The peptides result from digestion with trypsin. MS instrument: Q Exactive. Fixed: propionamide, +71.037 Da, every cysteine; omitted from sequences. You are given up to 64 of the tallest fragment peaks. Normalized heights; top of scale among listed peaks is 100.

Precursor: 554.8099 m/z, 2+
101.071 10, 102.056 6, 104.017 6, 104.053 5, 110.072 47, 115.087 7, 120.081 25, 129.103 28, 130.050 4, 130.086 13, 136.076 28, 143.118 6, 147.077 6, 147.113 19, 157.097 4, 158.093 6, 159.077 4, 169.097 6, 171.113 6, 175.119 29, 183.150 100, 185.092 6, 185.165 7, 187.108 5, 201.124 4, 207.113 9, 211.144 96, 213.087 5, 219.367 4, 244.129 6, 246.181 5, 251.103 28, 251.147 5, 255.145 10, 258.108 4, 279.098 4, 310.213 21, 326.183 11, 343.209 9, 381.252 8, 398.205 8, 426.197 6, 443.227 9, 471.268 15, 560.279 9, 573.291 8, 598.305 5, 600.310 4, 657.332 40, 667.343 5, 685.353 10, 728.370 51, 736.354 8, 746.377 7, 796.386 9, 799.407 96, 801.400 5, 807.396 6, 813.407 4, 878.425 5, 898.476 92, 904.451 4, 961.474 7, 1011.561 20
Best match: PLVAAGEQPAR (prob. 0.99)
Chemical formula: C48H81N15O15
Theoretical neutral mass: 1107.6037 Da
Mass error: +1.4 ppm
Share of listed intensity explained: 61%
Cleavages seen: 9 of 10
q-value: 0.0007
Order not shown by the fragments: P9-A10
Peak annotations: immonium Q at 101.07; immonium E at 102.06; int(VA-CO) at 143.12; y1-NH3 at 158.09; int(PA) at 169.10; int(VA) at 171.11; y1 at 175.12; a2 at 183.15; b2 at 211.14; int(EQ) at 258.11; b3 at 310.21; y3-NH3 at 326.18; y3 at 343.21; b4 at 381.25; int(EQPA) at 426.20; y4 at 471.27; y5 at 600.31; y6 at 657.33; y7 at 728.37; y8 at 799.41; y9 at 898.48; y10 at 1011.56